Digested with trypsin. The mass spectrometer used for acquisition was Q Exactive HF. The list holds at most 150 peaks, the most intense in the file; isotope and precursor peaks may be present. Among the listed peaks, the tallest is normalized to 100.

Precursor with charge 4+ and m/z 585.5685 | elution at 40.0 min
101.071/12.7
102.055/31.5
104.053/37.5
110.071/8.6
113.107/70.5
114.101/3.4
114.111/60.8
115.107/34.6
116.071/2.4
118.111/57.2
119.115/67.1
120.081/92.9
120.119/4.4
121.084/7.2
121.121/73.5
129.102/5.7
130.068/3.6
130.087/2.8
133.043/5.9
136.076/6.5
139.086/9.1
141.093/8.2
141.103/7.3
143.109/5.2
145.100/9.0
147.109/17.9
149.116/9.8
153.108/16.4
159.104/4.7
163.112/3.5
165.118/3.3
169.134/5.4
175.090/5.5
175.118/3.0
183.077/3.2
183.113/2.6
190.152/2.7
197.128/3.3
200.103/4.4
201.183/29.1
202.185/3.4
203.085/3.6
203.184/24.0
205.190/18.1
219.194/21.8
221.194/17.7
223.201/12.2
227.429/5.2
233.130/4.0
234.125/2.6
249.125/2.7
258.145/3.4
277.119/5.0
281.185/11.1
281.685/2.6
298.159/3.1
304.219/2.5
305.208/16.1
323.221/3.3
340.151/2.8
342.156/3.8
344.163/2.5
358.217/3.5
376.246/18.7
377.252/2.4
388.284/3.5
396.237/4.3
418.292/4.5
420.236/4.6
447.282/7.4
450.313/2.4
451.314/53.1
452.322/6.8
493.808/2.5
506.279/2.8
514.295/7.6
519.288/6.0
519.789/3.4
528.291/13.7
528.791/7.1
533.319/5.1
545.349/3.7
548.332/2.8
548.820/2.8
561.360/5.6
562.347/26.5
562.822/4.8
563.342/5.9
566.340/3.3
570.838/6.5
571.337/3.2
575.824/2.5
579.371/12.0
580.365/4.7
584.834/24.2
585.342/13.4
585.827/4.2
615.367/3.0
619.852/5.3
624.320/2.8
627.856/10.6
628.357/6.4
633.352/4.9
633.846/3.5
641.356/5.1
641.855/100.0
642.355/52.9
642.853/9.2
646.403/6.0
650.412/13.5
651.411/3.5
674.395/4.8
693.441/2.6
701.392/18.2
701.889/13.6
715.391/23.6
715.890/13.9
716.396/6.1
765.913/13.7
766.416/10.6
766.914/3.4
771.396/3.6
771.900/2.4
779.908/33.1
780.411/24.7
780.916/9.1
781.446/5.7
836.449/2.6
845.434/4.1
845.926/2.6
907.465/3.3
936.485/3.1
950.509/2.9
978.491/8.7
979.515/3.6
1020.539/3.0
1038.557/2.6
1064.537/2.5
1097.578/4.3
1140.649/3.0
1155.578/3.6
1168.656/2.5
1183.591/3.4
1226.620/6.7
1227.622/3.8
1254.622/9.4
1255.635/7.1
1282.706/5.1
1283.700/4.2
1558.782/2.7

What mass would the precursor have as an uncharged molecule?
A neutral mass of 2338.245 Da follows from (m/z − 1.00728) × 4.

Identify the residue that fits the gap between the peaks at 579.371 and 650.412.
Gap of 71.041 observed, consistent with residue mass 71.037 for alanine (A).

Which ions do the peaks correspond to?
451.314 → y1
579.371 → y2
650.412 → y3
781.446 → y4
376.246 → b1
447.282 → b2
548.332 → b3
396.237 → b5 2+
528.291 → b7 2+
1168.656 → b8
1282.706 → b9
641.855 → b9 2+
715.391 → b10 2+
1558.782 → b11
779.908 → b11 2+
845.434 → b12 2+
562.347 → y2-NH3
633.846 → y8-H2O 2+
765.913 → y10-H2O 2+
1038.557 → b7-NH3
519.288 → b7-H2O 2+
575.824 → b8-H2O 2+
633.352 → b9-NH3 2+
771.396 → b11-NH3 2+
936.485 → b14-NH3 2+
175.090 → internal MA-CO
200.103 → internal AQ
203.085 → internal MA
277.119 → internal FE
101.071 → Imm-Q
102.055 → Imm-E
104.053 → Imm-M
136.076 → Imm-Y
113.107 → reporter
114.111 → reporter
115.107 → reporter
118.111 → reporter
119.115 → reporter
120.119 → reporter
121.121 → reporter
377.252 → b1 iso1
519.789 → b7-H2O 2+ iso1
528.791 → b7 2+ iso1
642.355 → b9 2+ iso1
642.853 → b9 2+ iso2
651.411 → y3 iso1
715.890 → b10 2+ iso1
716.396 → b10 2+ iso2
766.416 → y10-H2O 2+ iso1
766.914 → y10-H2O 2+ iso2
771.900 → b11-NH3 2+ iso1
780.411 → b11 2+ iso1
780.916 → b11 2+ iso2
1283.700 → b9 iso1

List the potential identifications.
(itraq8)-AATSRYTLNFEMAQK(itraq8)
Conf.: 99%
Close rivals: none

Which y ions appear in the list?
y1, y2, y3 and y4.

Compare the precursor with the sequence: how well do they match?
m/z (calc) = 585.5714; error = -4.9 ppm.